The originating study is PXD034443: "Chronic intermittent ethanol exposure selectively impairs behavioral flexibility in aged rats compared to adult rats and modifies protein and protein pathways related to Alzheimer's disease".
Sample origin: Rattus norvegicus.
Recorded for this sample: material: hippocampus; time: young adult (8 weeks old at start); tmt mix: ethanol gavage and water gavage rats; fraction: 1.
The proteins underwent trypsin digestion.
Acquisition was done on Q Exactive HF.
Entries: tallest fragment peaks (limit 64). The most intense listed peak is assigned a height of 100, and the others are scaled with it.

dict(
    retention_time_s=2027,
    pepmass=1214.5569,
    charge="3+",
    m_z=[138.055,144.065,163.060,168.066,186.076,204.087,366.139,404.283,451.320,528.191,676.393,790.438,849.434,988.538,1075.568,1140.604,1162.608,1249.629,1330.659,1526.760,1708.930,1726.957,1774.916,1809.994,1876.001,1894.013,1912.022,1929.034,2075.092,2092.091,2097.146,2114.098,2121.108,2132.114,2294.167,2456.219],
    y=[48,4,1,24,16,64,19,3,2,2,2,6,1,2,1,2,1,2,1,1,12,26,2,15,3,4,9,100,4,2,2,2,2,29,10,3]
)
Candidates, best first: unknown